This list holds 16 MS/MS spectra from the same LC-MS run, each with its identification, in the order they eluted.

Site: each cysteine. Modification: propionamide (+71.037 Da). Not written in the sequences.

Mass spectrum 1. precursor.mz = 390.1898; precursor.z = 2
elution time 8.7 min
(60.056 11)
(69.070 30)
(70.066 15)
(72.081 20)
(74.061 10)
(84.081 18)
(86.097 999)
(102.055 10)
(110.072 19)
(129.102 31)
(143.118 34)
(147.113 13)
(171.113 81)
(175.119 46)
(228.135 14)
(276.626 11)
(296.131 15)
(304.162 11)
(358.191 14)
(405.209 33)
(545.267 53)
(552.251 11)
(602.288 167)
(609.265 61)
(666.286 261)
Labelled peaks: 74.061 = imm(T), 86.097 = imm(L/I), 102.055 = imm(E), 143.118 = a2, 171.113 = b2, 175.119 = y1, 228.135 = b3, 276.626 = y4 2+, 296.131 = y5-H2O 2+, 304.162 = y2, 358.191 = parent-CH4SO 2+, 405.209 = y3, 545.267 = y5-CH4SO, 552.251 = y4, 602.288 = y6-CH4SO, 609.265 = y5, 666.286 = y6
Peptide candidates:
- IGGM[Oxidation]TER (firm)
Error: +0.9 ppm
Protein: Fumarate hydratase, mitochondrial (FH, Q148D3)
Residues whose order the peaks leave open: none

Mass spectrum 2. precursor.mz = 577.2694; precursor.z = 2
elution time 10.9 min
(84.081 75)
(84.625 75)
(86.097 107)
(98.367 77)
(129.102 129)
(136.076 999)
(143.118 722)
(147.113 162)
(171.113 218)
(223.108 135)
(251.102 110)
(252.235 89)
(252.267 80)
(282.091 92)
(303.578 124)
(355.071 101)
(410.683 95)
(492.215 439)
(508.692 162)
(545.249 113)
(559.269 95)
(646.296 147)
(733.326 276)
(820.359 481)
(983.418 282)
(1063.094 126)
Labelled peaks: 84.081 = imm(K-NH3), 86.097 = imm(L/I), 129.102 = y1-H2O, 136.076 = imm(Y), 143.118 = a2, 147.113 = y1, 171.113 = b2, 223.108 = YS-CO internal, 251.102 = YS internal, 410.683 = y7 2+, 492.215 = y8 2+, 545.249 = y4, 646.296 = y5, 733.326 = y6, 820.359 = y7, 983.418 = y8
Peptide candidates:
- GIYSSTSCHK (firm)
Error: +0.8 ppm
Protein: Pro-cathepsin H (CTSH, Q3T0I2)
Residues whose order the peaks leave open: G1-I2, S7-H9

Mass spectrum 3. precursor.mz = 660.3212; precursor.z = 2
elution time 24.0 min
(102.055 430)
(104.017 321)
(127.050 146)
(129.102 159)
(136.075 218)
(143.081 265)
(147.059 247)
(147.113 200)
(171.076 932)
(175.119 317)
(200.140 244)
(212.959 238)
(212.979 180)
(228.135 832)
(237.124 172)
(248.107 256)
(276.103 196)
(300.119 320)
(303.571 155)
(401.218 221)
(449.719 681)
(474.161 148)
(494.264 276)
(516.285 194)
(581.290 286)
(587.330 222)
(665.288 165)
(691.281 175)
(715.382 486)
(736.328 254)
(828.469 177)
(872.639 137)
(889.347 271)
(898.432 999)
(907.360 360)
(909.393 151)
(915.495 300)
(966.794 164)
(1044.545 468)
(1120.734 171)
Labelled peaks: 102.055 = imm(E), 147.059 = a1, 175.119 = y1, 248.107 = a2, 276.103 = b2, 474.161 = b4-H2O, 516.285 = y4, 587.330 = y5, 715.382 = y6, 828.469 = y7, 915.495 = y8, 1044.545 = y9
Peptide candidates:
- CTESLQANVQR (firm)
Error: -1.6 ppm
Protein: Large ribosomal subunit protein eL13 (RPL13, Q56JZ1)
Residues whose order the peaks leave open: C1-T2, N8-Q10

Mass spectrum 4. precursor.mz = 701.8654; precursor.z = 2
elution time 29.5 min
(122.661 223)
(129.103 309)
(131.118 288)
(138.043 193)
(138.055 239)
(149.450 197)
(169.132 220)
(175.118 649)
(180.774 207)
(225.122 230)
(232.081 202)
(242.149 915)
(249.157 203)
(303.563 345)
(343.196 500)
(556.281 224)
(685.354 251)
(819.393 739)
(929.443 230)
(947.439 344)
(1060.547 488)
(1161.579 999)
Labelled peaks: 175.118 = y1, 225.122 = b2-NH3, 242.149 = b2, 343.196 = b3, 819.393 = y7, 929.443 = y8-H2O, 1161.579 = y10
Peptide candidates:
- LQTLQSENSNLR (good)
Error: -3.5 ppm
Protein: GIT ArfGAP 2 (GIT2, E1BI41)
Residues whose order the peaks leave open: L1-Q2, L4-Q5, S6-L11

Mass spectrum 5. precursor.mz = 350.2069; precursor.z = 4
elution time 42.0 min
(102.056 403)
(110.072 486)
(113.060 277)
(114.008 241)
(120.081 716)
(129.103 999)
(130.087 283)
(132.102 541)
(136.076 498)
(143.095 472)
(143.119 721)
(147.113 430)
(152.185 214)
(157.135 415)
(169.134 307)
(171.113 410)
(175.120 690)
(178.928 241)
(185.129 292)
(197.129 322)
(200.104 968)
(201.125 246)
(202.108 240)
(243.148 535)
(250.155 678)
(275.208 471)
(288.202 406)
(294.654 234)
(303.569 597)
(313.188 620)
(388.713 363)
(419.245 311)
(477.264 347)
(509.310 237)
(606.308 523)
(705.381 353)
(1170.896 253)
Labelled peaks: 102.056 = imm(E), 129.103 = y1-H2O, 130.087 = y1-NH3, 147.113 = y1, 200.104 = b2, 275.208 = y2, 294.654 = y5-H2O 2+, 313.188 = b3, 388.713 = y7 2+, 477.264 = y4, 509.310 = b5, 606.308 = y5, 705.381 = y6
Peptide candidates:
- AQIPVIAVESDKK (firm)
Error: +4.2 ppm
Protein: Peroxisomal bifunctional enzyme (EHHADH, A0AAA9SND8)
Residues whose order the peaks leave open: A1-Q2, P4-V5, S10-D11

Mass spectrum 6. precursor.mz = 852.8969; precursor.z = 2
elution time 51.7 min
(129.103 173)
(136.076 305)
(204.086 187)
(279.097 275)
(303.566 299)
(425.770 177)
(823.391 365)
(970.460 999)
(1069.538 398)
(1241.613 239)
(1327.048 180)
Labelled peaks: 129.103 = y1-H2O, 136.076 = imm(Y), 279.097 = b2, 823.391 = y7, 970.460 = y8, 1069.538 = y9, 1241.613 = y11
Peptide candidates:
- YDGQTAVFGTNFQEK (good)
Error: +0.1 ppm
Protein: Ubiquitin like modifier activating enzyme 7 (UBA7, F6Q4D3)
Residues whose order the peaks leave open: Y1-D2, G3-Q4, T5-A6, G9-K15

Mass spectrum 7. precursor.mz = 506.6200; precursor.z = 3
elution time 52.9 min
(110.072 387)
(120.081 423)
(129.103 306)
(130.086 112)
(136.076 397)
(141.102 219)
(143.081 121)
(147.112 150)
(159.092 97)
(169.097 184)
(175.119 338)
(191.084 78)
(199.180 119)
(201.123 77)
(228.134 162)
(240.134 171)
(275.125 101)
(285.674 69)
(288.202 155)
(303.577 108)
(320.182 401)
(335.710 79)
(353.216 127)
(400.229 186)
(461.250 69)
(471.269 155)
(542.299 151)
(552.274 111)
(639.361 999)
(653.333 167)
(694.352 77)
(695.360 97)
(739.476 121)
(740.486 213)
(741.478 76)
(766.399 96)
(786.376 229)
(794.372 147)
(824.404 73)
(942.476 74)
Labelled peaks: 175.119 = y1, 228.134 = b2, 240.134 = APA internal, 320.182 = y7 2+, 353.216 = PAAL internal, 400.229 = y4, 471.269 = y5, 542.299 = y6, 639.361 = y7, 653.333 = b7, 766.399 = b8
Peptide candidates:
- VQDAPAALLPAAPAGR (firm)
Error: +1.3 ppm
Protein: Cordon-bleu WH2 repeat protein like 1 (COBLL1, A0A3Q1NNE9)
Residues whose order the peaks leave open: V1-Q2, D3-A7, P13-G15

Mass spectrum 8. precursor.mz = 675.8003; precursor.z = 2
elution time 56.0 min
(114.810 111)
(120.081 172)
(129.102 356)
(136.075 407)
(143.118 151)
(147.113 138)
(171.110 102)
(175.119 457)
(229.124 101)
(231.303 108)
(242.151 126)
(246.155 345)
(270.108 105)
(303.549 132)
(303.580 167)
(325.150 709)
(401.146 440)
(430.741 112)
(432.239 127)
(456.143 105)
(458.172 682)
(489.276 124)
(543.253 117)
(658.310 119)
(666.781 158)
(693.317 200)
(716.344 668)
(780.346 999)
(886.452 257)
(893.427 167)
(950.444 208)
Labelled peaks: 143.118 = GI-CO internal, 171.110 = GI internal, 175.119 = y1, 246.155 = y2, 270.108 = b3, 401.146 = b4, 432.239 = y3, 458.172 = b5, 693.317 = y5, 716.344 = y6-CH4SO, 780.346 = y6, 886.452 = y8-CH4SO, 893.427 = y7, 950.444 = y8
Peptide candidates:
- [Gln->pyro-Glu]-QTGMGISNM[Oxidation]WAR (firm)
Error: +0.3 ppm
Protein: Solute carrier family 22 member 8 (SLC22A8, F1MII8)
Residues whose order the peaks leave open: Q1-G3, N8-M9

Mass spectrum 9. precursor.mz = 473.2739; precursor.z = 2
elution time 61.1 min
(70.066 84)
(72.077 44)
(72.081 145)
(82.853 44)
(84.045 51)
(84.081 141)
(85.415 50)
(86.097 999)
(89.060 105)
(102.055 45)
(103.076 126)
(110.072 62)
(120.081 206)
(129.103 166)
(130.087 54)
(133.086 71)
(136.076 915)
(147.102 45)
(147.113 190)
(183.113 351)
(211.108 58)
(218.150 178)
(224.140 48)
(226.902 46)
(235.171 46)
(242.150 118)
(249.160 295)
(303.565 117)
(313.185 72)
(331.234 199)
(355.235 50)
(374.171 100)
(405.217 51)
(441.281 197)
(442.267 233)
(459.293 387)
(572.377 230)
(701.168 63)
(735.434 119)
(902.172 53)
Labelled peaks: 72.081 = imm(V), 84.045 = a1, 84.081 = imm(K-NH3), 86.097 = imm(L/I), 129.103 = y1-H2O, 130.087 = y1-NH3, 136.076 = imm(Y), 147.113 = y1, 183.113 = a2, 211.108 = b2, 218.150 = y2, 242.150 = IQ internal, 313.185 = QLA internal, 331.234 = y3, 355.235 = IQL internal, 374.171 = b3, 441.281 = y4-H2O, 442.267 = y4-NH3, 459.293 = y4, 572.377 = y5, 735.434 = y6
Peptide candidates:
- [Gln->pyro-Glu]-QVYIQLAK (firm)
Error: +0.1 ppm
Protein: Transcription factor A, mitochondrial (TFAM, Q0II87)
Residues whose order the peaks leave open: Q1-V2

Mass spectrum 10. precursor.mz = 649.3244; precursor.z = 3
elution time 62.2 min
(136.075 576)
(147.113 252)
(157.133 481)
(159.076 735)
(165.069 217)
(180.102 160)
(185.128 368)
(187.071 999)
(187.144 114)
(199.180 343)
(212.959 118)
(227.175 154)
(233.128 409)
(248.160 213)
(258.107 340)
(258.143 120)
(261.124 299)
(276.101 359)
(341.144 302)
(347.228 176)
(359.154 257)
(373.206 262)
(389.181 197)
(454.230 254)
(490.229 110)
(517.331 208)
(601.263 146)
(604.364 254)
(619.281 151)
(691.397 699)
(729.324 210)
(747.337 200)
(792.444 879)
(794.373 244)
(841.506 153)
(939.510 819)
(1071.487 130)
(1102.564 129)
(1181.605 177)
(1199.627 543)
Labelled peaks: 136.075 = imm(Y), 147.113 = y1, 159.076 = a2, 187.071 = b2, 248.160 = y2, 258.107 = b3, 258.143 = SGL internal, 261.124 = IM[Oxidation] internal, 276.101 = M[Oxidation]Q internal, 341.144 = b4-H2O, 347.228 = y3, 359.154 = b4, 389.181 = IM[Oxidation]Q internal, 454.230 = b5-H2O, 490.229 = TIM[Oxidation]Q internal, 517.331 = y5, 601.263 = b6-H2O, 604.364 = y6, 619.281 = b6, 691.397 = y7, 729.324 = b7-H2O, 747.337 = b7, 792.444 = y8, 939.510 = y9, 1102.564 = y10, 1181.605 = y11-H2O, 1199.627 = y11
Peptide candidates:
- DAATIM[Oxidation]QPYFTSSGLVTK (firm)
Error: +0.6 ppm
Protein: Cytoplasmic dynein 1 heavy chain 1 (DYNC1H1, E1BDX8)
Residues whose order the peaks leave open: D1-A2, I5-M6, G14-L15

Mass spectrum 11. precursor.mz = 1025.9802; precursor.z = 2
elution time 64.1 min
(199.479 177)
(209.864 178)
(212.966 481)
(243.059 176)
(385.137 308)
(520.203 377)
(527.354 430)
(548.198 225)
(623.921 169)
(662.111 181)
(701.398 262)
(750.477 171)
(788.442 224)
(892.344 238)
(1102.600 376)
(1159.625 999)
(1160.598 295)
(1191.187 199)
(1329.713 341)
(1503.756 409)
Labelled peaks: 385.137 = b4, 520.203 = a5, 527.354 = y5, 548.198 = b5, 701.398 = y6, 788.442 = y7, 892.344 = b8, 1102.600 = y11, 1159.625 = y12, 1329.713 = y14, 1503.756 = y15
Peptide candidates:
- DPDGYCGLGGTGVSCPLGIK (good)
Error: -2.0 ppm
Protein: Mitochondrial peptide methionine sulfoxide reductase (MSRA, P54149)
Residues whose order the peaks leave open: D1-G4, G7-L8, G10-V13, P16-K20

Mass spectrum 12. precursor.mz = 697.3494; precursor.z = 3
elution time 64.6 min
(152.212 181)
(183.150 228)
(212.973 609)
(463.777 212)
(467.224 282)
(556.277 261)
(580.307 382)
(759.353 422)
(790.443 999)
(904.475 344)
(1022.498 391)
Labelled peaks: 467.224 = y3, 580.307 = y4, 759.353 = b10, 790.443 = y6, 904.475 = y7
Peptide candidates:
- VGGGGM[Oxidation]GGGLLENANPLIYER (good)
Error: +0.1 ppm
Protein: Cytosolic iron-sulfur assembly component 2B (CIAO2B, E1BC22)
Residues whose order the peaks leave open: V1-L10, L11-A14, P16-L17, Y19-R21

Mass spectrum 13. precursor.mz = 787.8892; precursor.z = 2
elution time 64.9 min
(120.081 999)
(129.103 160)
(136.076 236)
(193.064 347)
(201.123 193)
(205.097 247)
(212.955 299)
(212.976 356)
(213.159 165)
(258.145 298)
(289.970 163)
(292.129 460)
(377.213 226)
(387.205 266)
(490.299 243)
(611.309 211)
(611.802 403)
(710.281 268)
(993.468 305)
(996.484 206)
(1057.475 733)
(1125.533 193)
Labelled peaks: 120.081 = imm(F), 193.064 = y1, 201.123 = SL internal, 205.097 = b2, 258.145 = GSL internal, 292.129 = b3, 387.205 = b4-H2O, 710.281 = y6, 1057.475 = y9
Peptide candidates:
- FGSLLPIHPVM[Oxidation]SSC (good)
Error: +0.4 ppm
Protein: Serine/threonine-protein phosphatase 2A activator (PTPA, Q2KJ44)
Residues whose order the peaks leave open: F1-G2, P6-H8, P9-S13

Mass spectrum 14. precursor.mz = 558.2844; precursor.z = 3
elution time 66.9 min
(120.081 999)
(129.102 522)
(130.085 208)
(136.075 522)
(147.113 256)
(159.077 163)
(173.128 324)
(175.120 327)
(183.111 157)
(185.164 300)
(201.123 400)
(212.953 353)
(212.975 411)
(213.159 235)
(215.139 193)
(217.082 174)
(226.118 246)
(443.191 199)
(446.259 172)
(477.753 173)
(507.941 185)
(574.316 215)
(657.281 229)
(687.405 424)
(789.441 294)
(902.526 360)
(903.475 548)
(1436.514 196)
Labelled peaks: 129.102 = y1-H2O, 130.085 = y1-NH3, 147.113 = y1, 443.191 = b5, 446.259 = y4, 574.316 = y5, 657.281 = b7, 687.405 = y6, 903.475 = y8
Peptide candidates:
- NGDGVVDISELQEGLK (good)
Error: -0.1 ppm
Protein: Mitochondrial adenyl nucleotide antiporter SLC25A24 (SLC25A24, A5PJZ1)
Residues whose order the peaks leave open: N1-V5, V6-D7, S9-E10, E13-L15

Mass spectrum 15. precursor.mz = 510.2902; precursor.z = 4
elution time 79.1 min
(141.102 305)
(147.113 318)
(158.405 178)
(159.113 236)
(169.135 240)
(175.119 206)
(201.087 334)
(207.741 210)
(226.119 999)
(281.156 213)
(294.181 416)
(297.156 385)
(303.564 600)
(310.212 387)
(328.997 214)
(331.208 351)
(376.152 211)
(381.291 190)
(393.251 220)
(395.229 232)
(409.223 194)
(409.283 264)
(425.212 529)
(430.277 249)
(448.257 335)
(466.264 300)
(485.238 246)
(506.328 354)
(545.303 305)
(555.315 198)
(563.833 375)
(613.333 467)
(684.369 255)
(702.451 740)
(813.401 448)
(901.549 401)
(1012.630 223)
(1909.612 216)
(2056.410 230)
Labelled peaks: 141.102 = a2, 147.113 = y1, 201.087 = AE internal, 226.119 = PQ internal, 294.181 = y2, 297.156 = PQA internal, 310.212 = PVL internal, 393.251 = y3, 395.229 = PPSI internal, 409.283 = PVLV internal, 425.212 = PQAQ internal, 448.257 = b5-H2O, 466.264 = b5, 506.328 = y4, 555.315 = y10-NH3 2+, 563.833 = y10 2+, 613.333 = b6, 684.369 = b7, 702.451 = y6, 813.401 = b8, 901.549 = y8
Peptide candidates:
- APPSIFAEVPQAQPVLVFK (firm)
Error: +0.9 ppm
Protein: Aspartate aminotransferase, cytoplasmic (GOT1, P33097)
Residues whose order the peaks leave open: A1-I5, P10-Q11, A12-Q13, P14-V15

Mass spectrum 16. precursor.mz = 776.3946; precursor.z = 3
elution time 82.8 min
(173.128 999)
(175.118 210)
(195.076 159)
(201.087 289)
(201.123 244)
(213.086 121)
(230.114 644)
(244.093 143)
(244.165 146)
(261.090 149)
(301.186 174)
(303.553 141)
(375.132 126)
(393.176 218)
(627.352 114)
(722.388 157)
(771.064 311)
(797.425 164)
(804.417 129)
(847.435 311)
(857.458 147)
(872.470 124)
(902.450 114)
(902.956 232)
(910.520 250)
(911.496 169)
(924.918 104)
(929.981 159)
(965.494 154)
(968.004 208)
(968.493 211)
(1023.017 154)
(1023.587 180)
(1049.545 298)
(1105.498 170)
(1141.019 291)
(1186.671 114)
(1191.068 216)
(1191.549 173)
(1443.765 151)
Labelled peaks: 175.118 = y1, 213.086 = b2-NH3, 230.114 = b2, 393.176 = b3, 722.388 = y12 2+, 797.425 = y6, 847.435 = y14 2+, 902.450 = y15-H2O 2+, 902.956 = y15-NH3 2+, 910.520 = y7, 968.004 = y16 2+, 1023.587 = y8, 1049.545 = y17 2+, 1443.765 = y12
Peptide candidates:
- TQYLQSYGPEHLLTFFNLR (good)
Error: -5.4 ppm
Protein: Vacuolar protein sorting-associated protein 33B (VPS33B, Q2HJ18)
Residues whose order the peaks leave open: T1-Q2, L4-Q5, S6-Y7, G8-H11, T14-L18

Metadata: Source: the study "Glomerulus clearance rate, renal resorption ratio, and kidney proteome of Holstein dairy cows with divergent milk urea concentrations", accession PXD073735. Material from Bos taurus was analysed. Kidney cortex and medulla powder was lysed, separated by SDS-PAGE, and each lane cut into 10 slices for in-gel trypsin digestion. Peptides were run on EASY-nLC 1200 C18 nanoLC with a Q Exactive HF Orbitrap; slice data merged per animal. Sample conditions: strain: German Holstein; material: kidney cortex and medulla; medium: total mixed ration, 15% crude protein. Peptides were generated by digestion with trypsin. MS used: Q Exactive HF.